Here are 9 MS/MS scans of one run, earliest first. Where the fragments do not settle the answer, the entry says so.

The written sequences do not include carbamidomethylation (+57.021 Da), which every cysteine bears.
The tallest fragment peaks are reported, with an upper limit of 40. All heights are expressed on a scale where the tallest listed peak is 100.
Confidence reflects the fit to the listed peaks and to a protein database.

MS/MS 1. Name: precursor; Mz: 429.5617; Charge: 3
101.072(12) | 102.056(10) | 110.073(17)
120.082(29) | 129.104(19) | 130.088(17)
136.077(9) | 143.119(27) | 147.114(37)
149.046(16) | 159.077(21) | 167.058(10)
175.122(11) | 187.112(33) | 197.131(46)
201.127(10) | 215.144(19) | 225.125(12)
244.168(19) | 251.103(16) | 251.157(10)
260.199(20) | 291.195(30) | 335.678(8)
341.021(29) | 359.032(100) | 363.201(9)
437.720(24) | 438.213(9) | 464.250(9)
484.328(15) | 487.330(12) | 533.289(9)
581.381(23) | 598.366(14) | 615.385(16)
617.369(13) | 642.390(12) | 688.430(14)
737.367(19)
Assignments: 437.720 y7^2, 159.077 a2, 737.367 y6, 110.073 imm(H), 175.122 y1, 363.201 y3, 464.250 y4
Ranked matches: {"DALLHCLTTSR": "fairly confident, 90%"}
Mods: only the fixed ones
Chemical formula: C53H91N17O18S
Explained intensity: 14%
Bond coverage: 5 of 10
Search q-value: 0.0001
Taxon: Homo sapiens
Residues the ladder does not order: D1-L4, C6-L7, T9-S10

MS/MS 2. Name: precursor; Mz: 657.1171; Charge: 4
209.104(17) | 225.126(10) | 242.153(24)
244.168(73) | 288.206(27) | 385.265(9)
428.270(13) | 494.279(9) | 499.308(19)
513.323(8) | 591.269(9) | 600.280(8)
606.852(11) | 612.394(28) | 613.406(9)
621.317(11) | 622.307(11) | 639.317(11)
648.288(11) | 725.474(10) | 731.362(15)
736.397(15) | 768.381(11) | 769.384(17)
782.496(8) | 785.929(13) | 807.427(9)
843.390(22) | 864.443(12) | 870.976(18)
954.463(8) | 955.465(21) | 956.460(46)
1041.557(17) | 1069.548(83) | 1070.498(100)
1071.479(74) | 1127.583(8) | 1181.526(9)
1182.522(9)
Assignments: 612.394 y5, 288.206 y2, 725.474 y6, 513.323 y4
Ranked matches: {"LSYAEVCQKPPKEPSSVLVQPLR": "tentative, 60%"}

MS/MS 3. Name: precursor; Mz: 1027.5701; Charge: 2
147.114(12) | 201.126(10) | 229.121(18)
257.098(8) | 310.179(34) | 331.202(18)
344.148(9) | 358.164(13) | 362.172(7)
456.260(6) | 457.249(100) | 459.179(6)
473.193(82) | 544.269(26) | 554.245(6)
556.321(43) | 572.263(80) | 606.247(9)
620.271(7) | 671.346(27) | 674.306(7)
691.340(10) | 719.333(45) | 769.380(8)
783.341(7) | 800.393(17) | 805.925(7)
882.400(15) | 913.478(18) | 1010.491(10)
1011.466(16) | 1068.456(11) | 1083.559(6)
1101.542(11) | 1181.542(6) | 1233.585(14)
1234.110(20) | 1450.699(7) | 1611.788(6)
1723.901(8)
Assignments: 331.202 y3, 147.114 y1, 1101.542 b10, 1723.901 b16, 805.925 b15^2, 1083.559 b10-18
Ranked matches: {"HALDAHQQSIPAVLEIPSK": "tentative, 60%"}

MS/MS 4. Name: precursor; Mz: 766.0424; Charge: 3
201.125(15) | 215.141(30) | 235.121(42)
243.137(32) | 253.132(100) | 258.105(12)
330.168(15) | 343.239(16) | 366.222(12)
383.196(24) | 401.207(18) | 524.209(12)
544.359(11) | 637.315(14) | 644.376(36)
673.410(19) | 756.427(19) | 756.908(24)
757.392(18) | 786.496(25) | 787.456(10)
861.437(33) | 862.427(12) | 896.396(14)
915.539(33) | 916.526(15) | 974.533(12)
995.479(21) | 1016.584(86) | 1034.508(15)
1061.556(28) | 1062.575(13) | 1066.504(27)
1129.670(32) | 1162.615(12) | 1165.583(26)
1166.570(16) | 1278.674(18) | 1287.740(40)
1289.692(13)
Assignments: 861.437 y8, 1061.556 y10, 383.196 b4-18, 401.207 b4, 757.392 y7-17, 343.239 y3, 201.125 a2, 1034.508 y19^2, 1289.692 y12, 974.533 y9
Ranked matches: {"EVATEEFNSDISLSDNTTPVK": "fairly confident, 90%"}
Mods: none
Chemical formula: C97H154N24O40
Explained intensity: 20%
Bond coverage: 7 of 20
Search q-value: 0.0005
Taxon: Homo sapiens
Residues the ladder does not order: E1-V2, A3-T4, E5-S9, D10-I11, S14-T18, P19-K21
Looks chimeric with: LESALTELEQLRK/2 at m/z 765.44, with 243.137 b2, 330.168 b3, 673.410 y5, 786.496 y6, 915.539 y7, 1016.584 y8, 1129.670 y9, 1287.740 y11

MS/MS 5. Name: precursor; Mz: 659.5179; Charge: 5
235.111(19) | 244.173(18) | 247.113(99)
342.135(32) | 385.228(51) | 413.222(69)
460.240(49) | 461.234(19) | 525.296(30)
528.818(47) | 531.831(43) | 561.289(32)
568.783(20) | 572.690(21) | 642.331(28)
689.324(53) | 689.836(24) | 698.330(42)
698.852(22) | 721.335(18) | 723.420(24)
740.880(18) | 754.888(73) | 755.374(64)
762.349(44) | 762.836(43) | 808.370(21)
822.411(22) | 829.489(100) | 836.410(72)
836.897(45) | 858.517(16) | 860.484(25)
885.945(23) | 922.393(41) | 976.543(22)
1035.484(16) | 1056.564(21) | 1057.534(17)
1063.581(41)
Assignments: 836.410 b14^2, 689.324 b12-18^2, 460.240 y4, 762.349 y13^2, 698.330 b12^2, 922.393 y8, 561.289 y5, 342.135 int. PED, 525.296 b4, 885.945 b15^2, 1035.484 y9
Ranked matches: {"RRPDHPDFDASTLYVPEDFLNSCTPGMR": "fairly confident, 90%"}
Mods: only the fixed ones
Chemical formula: C142H213N41O46S2
Explained intensity: 29%
Bond coverage: 8 of 27
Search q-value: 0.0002
Taxon: Homo sapiens
Residues the ladder does not order: R1-D4, H5-T12, L13-Y14, P16-F19, N21-C23, P25-R28

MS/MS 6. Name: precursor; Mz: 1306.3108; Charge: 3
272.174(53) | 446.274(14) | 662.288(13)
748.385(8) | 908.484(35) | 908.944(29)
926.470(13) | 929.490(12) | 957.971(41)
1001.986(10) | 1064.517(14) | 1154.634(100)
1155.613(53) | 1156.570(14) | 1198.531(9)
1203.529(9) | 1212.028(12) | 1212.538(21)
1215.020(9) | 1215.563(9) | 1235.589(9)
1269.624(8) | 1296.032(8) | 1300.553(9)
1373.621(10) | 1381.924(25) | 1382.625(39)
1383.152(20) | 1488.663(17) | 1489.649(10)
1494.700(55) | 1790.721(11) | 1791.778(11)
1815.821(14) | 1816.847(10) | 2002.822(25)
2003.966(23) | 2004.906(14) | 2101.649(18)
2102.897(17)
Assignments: 1154.634 y10, 1494.700 b27^2, 957.971 y17^2, 1212.538 b22^2 13C, 1815.821 y32-17^2, 446.274 y3, 662.288 int. PSHPQD, 1212.028 b22^2, 929.490 y8, 1373.621 b25-17^2, 1203.529 b22-17^2, 1269.624 y11
Ranked matches: {"ATPYNYPVPVRDDGNMPDVPSHPQDPQGPSLEWLK": "tentative, 60%"}

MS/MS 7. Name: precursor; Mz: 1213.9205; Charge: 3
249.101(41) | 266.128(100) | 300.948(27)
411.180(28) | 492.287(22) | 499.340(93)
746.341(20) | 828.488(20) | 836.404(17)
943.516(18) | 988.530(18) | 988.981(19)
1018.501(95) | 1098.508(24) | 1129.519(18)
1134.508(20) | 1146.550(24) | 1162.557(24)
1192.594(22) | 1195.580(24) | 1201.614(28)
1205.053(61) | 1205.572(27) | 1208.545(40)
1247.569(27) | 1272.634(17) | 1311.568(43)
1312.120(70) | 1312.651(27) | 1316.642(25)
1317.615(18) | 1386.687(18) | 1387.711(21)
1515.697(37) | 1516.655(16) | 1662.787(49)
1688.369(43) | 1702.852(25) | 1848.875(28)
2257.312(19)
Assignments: 266.128 b2, 1018.501 y9, 249.101 b2-17, 1515.697 y25-18^2, 411.180 b3-18, 1247.569 b19^2, 1316.642 y12, 1146.550 y10, 1195.580 y20^2, 1098.508 b16^2, 492.287 y4, 1129.519 y10-17
Ranked matches: {"HQYYNQEWTLWDRFEVQGLQPNGEEMTLK": "fairly confident, 90%"}
Mods: none
Chemical formula: C164H235N43O50S
Explained intensity: 35%
Bond coverage: 7 of 28
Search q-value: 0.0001
Taxon: Homo sapiens
Residues the ladder does not order: H1-Q2, Y3-T9, L10-V16, G18-L19, P21-E25, M26-K29

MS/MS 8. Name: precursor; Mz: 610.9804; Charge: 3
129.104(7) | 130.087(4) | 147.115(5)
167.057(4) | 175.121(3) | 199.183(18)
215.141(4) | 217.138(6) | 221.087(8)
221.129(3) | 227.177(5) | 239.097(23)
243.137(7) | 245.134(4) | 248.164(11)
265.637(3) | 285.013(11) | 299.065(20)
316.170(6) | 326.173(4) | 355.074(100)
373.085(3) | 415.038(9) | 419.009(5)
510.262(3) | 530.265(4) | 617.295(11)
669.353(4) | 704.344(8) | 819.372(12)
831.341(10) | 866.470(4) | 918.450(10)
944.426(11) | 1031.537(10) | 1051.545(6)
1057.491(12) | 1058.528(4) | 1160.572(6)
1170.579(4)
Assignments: 617.295 y5, 217.138 a2, 316.170 b3, 245.134 b2, 530.265 y4, 265.637 y4^2, 175.121 y1
Ranked matches: {"MLAMPIDLDTLSPEER": "fairly confident, 90%"}
Mods: none
Chemical formula: C78H131N19O27S2
Explained intensity: 10%
Bond coverage: 5 of 15
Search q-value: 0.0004
Taxon: Homo sapiens
Residues the ladder does not order: M1-L2, M4-L11, P13-E15
Looks chimeric with: LLFGHSTEGDILELVDGHFDTK/4 at m/z 611.57, with 147.115 y1, 227.177 b2, 248.164 y2, 510.262 y4, 704.344 y6, 819.372 y7, 1160.572 y10

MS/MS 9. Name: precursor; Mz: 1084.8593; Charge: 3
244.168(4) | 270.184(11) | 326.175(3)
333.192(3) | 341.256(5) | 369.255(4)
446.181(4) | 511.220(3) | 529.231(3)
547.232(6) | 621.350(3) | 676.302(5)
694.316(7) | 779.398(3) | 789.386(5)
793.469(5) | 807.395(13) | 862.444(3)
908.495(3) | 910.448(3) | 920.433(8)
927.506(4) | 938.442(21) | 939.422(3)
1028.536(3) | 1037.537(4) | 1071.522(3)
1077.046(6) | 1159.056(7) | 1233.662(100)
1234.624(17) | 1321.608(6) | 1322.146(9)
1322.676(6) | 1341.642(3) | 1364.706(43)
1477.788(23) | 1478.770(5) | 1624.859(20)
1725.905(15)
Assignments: 621.350 y5-18, 1071.522 y9
Ranked matches: {"DLAMMIHDQGDLIDSIEANVESSEVHVER": "tentative, 60%"}

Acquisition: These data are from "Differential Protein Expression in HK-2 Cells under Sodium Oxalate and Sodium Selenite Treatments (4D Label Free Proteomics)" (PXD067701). Taxon: Homo sapiens. The sample: strain: HK-2; material: cells. The digestion used trypsin. Acquisition details: instrument Q Exactive, fragmentation HCD.